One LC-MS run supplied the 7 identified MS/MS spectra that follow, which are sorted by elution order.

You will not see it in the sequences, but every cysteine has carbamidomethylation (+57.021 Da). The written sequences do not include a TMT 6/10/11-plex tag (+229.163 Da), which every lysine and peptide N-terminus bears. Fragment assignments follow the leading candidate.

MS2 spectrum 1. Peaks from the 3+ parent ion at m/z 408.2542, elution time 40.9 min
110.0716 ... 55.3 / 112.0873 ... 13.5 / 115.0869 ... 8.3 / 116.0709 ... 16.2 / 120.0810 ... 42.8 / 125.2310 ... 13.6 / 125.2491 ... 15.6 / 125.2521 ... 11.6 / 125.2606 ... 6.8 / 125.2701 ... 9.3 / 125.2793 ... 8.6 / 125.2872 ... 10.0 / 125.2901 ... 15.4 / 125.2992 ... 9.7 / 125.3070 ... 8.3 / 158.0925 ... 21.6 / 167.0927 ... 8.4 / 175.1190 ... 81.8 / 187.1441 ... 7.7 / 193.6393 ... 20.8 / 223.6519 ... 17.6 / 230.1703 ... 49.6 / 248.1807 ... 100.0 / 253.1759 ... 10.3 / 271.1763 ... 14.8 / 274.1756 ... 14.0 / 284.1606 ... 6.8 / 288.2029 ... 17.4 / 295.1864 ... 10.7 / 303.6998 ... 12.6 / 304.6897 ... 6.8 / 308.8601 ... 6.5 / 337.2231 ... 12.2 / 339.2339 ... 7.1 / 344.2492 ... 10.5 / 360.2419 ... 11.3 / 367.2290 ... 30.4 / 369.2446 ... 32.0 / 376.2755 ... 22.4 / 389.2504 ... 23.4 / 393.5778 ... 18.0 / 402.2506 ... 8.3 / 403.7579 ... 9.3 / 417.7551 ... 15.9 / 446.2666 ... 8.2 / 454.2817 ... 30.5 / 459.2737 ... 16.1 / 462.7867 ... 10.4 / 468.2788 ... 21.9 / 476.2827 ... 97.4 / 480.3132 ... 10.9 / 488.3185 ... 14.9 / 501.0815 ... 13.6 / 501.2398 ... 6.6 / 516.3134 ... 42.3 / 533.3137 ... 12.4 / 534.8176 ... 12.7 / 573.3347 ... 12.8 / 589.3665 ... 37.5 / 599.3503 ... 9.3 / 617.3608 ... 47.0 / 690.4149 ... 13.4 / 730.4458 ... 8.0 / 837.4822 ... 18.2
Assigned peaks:
175.1190: y1 +R
288.2029: y2 +L
389.2504: y3 +T
476.2827: y4 +S
589.3665: y5 +L
295.1864: y5++
690.4149: y6 +T
837.4822: y7 +F
193.6393: b1++ +R
417.7551: b5++
468.2788: b6++ +T
158.0925: y1-NH3
271.1763: y2-NH3
516.3134: b2-NH3
617.3608: b3-NH3
730.4458: b4-NH3
459.2737: b6-H2O++
402.2506: parent-H2O+++
112.0873: imm(R-NH3)
120.0810: imm(F)
230.1703: tag ion
First choice: RFTLSTLR
P(correct): 99%
PTMs: only the fixed ones
Precursor error: +0.9 ppm
Intensity explained: 48%
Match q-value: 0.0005
Measured neutral mass: 1221.741 Da
Residues whose order the peaks leave open: none

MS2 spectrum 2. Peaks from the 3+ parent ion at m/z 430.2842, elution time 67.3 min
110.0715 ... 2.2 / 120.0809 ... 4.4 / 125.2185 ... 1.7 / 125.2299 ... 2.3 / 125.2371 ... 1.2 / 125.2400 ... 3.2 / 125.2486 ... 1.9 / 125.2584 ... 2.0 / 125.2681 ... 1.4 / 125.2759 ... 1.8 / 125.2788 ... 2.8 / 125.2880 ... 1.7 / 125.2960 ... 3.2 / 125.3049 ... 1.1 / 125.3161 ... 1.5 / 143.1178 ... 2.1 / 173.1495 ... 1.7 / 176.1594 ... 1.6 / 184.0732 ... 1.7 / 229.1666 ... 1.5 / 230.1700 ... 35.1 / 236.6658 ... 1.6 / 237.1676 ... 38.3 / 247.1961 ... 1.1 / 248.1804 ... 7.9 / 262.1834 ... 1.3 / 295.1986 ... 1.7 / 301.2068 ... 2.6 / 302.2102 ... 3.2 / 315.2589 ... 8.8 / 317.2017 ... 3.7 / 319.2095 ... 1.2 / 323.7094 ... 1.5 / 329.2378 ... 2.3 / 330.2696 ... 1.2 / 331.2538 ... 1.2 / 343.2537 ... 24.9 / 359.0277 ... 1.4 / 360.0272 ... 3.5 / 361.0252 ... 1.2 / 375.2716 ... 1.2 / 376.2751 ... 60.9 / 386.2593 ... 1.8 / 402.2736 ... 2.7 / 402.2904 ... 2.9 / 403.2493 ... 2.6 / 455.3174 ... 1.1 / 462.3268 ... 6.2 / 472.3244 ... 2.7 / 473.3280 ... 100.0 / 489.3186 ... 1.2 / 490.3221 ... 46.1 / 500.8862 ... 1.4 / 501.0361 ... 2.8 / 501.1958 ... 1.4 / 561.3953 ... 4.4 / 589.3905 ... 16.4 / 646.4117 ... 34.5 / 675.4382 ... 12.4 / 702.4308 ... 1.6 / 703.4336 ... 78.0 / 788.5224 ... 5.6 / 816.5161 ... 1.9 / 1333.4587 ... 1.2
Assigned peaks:
376.2751: y1 +K
473.3280: y2 +P
237.1676: y2++
343.2537: b1 +L
490.3221: b2 +F
589.3905: b3 +V
646.4117: b4 +G
703.4336: b5 +G
816.5161: b6 +I
455.3174: y2-H2O
315.2589: a1
462.3268: a2
561.3953: a3
675.4382: a5
788.5224: a6
120.0809: imm(F)
230.1700: tag ion
First choice: LFVGGIPK
P(correct): 99%
PTMs: only the fixed ones
Precursor error: -1.0 ppm
Intensity explained: 83%
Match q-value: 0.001
Measured neutral mass: 1287.831 Da
Residues whose order the peaks leave open: none

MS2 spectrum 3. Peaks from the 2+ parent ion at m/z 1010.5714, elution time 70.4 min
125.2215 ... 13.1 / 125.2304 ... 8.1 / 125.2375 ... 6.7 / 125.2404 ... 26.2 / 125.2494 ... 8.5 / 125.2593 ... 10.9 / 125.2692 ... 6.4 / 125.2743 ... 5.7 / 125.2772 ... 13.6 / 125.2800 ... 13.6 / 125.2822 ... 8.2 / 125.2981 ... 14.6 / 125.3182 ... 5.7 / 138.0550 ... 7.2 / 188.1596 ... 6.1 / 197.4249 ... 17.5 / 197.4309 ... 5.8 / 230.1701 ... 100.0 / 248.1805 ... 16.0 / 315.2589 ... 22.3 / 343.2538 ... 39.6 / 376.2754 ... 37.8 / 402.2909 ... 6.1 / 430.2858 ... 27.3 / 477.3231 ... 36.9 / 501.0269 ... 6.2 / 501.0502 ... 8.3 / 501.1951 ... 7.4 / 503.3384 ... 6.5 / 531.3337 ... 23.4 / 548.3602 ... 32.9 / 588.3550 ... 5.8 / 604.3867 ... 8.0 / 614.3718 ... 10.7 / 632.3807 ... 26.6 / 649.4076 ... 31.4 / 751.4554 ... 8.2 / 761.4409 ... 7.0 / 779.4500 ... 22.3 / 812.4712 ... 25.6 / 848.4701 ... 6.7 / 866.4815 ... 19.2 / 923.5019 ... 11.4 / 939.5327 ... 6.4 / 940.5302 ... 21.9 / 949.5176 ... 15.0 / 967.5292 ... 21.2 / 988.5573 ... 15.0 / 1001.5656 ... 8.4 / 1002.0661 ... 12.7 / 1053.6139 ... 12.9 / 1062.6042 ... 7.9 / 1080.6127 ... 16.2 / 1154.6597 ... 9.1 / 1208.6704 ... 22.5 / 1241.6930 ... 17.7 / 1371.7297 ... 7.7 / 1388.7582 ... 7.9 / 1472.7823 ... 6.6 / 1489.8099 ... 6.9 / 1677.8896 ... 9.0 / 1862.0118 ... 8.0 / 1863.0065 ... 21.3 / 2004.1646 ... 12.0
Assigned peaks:
376.2754: y1 +K
477.3231: y2 +T
548.3602: y3 +A
649.4076: y4 +T
812.4712: y5 +Y
940.5302: y6 +Q
1053.6139: y7 +L
1154.6597: y8 +T
1241.6930: y9 +S
1388.7582: y10 +F
1489.8099: y11 +T
1677.8896: y13 +ST
343.2538: b1 +L
430.2858: b2 +S
531.3337: b3 +T
632.3807: b4 +T
779.4500: b5 +F
866.4815: b6 +S
967.5292: b7 +T
1080.6127: b8 +L
1208.6704: b9 +Q
1371.7297: b10 +Y
1472.7823: b11 +T
923.5019: y6-NH3
614.3718: b4-H2O
761.4409: b5-H2O
848.4701: b6-H2O
949.5176: b7-H2O
1062.6042: b8-H2O
315.2589: a1
402.2909: a2
503.3384: a3
604.3867: a4
751.4554: a5
939.5327: a7
1001.5656: parent-H2O++
1002.0661: parent-NH3++
230.1701: tag ion
First choice: LSTTFSTLQYTATK
P(correct): 99%
PTMs: only the fixed ones
Precursor error: -0.6 ppm
Intensity explained: 72%
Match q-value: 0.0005
Measured neutral mass: 2019.128 Da
Residues whose order the peaks leave open: none

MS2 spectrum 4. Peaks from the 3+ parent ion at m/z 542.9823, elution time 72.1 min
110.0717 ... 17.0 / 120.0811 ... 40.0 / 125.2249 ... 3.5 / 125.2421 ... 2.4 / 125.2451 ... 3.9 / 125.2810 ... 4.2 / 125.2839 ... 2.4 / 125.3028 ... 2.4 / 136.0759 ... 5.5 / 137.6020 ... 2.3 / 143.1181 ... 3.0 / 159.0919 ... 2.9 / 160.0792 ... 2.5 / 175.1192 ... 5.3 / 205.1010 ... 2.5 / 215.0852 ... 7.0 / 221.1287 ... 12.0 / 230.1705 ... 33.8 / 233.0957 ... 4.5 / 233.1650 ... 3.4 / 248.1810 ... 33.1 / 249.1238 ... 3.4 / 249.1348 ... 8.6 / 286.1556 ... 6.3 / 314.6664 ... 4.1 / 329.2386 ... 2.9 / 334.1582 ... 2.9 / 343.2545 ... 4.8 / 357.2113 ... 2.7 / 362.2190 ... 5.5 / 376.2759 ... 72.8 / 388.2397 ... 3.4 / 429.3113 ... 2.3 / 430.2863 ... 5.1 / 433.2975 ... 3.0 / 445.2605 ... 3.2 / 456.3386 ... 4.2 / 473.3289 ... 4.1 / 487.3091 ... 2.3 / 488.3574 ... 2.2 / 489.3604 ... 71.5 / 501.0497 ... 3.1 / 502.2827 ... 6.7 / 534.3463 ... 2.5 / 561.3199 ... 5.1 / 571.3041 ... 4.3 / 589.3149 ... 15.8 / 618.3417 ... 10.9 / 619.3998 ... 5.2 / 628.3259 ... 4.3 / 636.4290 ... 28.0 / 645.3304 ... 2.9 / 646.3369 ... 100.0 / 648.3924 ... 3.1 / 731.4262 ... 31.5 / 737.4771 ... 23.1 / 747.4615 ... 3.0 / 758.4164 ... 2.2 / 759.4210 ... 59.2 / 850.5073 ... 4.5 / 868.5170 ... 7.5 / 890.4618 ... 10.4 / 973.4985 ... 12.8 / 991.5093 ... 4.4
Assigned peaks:
376.2759: y1 +K
489.3604: y2 +L
636.4290: y3 +F
737.4771: y4 +T
868.5170: y5 +M
388.2397: b2 +GT
445.2605: b3 +G
502.2827: b4 +G
589.3149: b5 +S
646.3369: b6 +G
759.4210: b7 +I
890.4618: b8 +M
991.5093: b9 +T
619.3998: y3-NH3
850.5073: y5-H2O
571.3041: b5-H2O
628.3259: b6-H2O
973.4985: b9-H2O
561.3199: a5
618.3417: a6
731.4262: a7
205.1010: int(MT-CO)
215.0852: int(MT-H2O)
221.1287: int(TF-CO)
233.0957: int(MT)
249.1238: int(TF)
120.0811: imm(F)
230.1705: tag ion
First choice: GTGGSGIMTFLK
P(correct): 99%
PTMs: only the fixed ones
Precursor error: +2.1 ppm
Intensity explained: 77%
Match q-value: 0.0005
Measured neutral mass: 1625.925 Da
Residues whose order the peaks leave open: G1-T2

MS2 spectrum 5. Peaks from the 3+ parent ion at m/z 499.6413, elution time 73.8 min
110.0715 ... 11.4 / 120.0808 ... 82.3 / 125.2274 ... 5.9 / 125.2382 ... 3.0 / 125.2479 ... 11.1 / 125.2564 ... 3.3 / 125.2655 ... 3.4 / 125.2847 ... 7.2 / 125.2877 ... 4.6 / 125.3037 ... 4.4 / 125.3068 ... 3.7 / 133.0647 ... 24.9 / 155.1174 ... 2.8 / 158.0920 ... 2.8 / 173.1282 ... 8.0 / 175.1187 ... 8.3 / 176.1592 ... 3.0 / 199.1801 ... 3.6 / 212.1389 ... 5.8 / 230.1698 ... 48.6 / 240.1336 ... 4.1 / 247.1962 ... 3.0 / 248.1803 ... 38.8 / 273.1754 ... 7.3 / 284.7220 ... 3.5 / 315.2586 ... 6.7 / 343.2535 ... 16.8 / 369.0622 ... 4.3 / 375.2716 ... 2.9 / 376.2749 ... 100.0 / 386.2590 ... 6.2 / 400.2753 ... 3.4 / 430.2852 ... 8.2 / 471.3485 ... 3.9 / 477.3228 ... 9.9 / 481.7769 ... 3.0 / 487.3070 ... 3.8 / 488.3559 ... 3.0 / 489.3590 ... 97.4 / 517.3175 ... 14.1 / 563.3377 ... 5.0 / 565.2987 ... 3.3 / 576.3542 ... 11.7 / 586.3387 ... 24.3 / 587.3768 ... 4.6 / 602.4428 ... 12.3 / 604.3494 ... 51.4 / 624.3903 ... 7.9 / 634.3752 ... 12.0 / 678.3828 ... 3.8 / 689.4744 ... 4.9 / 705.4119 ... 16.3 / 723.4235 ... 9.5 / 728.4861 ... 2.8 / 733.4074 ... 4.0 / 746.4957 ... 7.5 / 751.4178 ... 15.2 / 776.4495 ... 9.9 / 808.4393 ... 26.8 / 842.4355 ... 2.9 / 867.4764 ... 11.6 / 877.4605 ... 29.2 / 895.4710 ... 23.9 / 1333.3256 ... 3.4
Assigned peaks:
376.2749: y1 +K
489.3590: y2 +L
602.4428: y3 +L
689.4744: y4 +S
746.4957: y5 +G
343.2535: b1 +L
430.2852: b2 +S
517.3175: b3 +S
604.3494: b4 +S
751.4178: b5 +F
808.4393: b6 +G
895.4710: b7 +S
471.3485: y2-H2O
728.4861: y5-H2O
586.3387: b4-H2O
733.4074: b5-H2O
877.4605: b7-H2O
315.2586: a1
576.3542: a4
723.4235: a5
867.4764: a7
120.0808: imm(F)
230.1698: tag ion
First choice: LSSSFGSLLK
P(correct): 99%
PTMs: only the fixed ones
Precursor error: +0.3 ppm
Intensity explained: 69%
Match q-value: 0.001
Measured neutral mass: 1495.902 Da
Residues whose order the peaks leave open: none

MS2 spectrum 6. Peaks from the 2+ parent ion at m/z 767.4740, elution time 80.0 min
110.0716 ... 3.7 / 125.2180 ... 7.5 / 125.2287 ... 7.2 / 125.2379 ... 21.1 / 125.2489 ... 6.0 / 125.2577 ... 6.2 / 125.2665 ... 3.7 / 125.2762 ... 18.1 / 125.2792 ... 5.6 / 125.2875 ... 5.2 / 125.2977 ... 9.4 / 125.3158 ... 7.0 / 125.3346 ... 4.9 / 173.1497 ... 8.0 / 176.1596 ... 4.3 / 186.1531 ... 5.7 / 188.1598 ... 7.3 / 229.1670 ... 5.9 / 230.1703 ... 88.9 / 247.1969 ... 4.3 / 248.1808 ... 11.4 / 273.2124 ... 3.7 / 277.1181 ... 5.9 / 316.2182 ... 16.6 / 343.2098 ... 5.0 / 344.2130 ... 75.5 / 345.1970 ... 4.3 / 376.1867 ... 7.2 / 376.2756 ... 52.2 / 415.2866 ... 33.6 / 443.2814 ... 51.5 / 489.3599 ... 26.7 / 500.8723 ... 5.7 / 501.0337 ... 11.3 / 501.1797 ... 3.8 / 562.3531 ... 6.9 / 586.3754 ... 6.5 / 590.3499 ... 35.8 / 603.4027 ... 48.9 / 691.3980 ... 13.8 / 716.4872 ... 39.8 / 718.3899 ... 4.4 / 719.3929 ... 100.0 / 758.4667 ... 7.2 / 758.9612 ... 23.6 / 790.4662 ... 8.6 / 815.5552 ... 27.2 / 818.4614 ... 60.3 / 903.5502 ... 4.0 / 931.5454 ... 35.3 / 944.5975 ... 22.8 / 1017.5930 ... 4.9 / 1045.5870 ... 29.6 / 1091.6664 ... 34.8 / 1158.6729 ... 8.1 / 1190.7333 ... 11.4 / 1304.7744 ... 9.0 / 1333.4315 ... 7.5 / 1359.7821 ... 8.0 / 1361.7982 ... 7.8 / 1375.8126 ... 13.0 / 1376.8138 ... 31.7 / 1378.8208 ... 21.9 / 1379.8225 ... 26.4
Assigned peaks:
376.2756: y1 +K
489.3599: y2 +L
603.4027: y3 +N
716.4872: y4 +L
815.5552: y5 +V
944.5975: y6 +E
1091.6664: y7 +F
1190.7333: y8 +V
344.2130: b1 +N
443.2814: b2 +V
590.3499: b3 +F
719.3929: b4 +E
818.4614: b5 +V
931.5454: b6 +L
1045.5870: b7 +N
1158.6729: b8 +L
586.3754: y3-NH3
316.2182: a1
415.2866: a2
562.3531: a3
691.3980: a4
790.4662: a5
903.5502: a6
1017.5930: a7
758.4667: parent-H2O++
758.9612: parent-NH3++
277.1181: int(FE)
376.1867: int(VFE)
230.1703: tag ion
First choice: NVFEVLNLK
P(correct): 99%
PTMs: only the fixed ones
Precursor error: +0.2 ppm
Intensity explained: 74%
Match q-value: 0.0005
Measured neutral mass: 1532.933 Da
Residues whose order the peaks leave open: none

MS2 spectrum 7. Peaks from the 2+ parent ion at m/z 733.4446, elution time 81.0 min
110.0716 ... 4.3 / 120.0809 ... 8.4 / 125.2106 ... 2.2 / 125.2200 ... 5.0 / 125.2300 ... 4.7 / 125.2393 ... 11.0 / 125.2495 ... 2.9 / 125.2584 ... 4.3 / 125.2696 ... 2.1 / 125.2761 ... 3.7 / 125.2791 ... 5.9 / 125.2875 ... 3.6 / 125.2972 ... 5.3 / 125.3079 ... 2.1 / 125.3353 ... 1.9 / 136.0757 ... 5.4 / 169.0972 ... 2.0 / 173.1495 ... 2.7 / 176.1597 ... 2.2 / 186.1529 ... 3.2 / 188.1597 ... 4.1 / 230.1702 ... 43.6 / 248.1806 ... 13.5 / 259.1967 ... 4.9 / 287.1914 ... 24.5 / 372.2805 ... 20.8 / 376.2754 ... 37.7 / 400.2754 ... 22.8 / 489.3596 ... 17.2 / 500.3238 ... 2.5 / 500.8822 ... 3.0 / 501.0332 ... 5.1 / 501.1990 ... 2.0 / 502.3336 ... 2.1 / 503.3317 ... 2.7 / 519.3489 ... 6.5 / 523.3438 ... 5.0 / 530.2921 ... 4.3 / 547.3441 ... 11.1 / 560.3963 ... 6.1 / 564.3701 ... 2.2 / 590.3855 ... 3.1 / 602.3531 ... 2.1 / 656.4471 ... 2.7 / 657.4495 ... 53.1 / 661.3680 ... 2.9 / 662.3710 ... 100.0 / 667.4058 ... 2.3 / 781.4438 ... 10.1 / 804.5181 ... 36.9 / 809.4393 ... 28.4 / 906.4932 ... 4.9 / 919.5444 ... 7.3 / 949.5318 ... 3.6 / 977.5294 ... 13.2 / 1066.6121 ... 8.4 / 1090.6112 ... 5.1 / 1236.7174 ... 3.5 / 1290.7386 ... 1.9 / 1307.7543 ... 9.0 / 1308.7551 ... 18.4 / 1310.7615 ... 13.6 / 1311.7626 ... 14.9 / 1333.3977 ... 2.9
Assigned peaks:
376.2754: y1 +K
489.3596: y2 +L
560.3963: y3 +A
657.4495: y4 +P
804.5181: y5 +F
919.5444: y6 +D
1066.6121: y7 +F
287.1914: b1 +G
400.2754: b2 +I
547.3441: b3 +F
662.3710: b4 +D
809.4393: b5 +F
906.4932: b6 +P
977.5294: b7 +A
1090.6112: b8 +L
259.1967: a1
372.2805: a2
519.3489: a3
781.4438: a5
949.5318: a7
169.0972: int(PA)
120.0809: imm(F)
230.1702: tag ion
First choice: GIFDFPALK
P(correct): 99%
PTMs: only the fixed ones
Precursor error: +0.0 ppm
Intensity explained: 71%
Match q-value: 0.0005
Measured neutral mass: 1464.875 Da
Residues whose order the peaks leave open: none

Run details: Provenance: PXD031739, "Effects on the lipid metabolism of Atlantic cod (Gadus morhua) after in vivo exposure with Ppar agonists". The biological material was derived from Gadus morhua. Conditions of this sample: material: liver. The proteins had been digested by trypsin. Instrument = Q Exactive; fragmentation = HCD.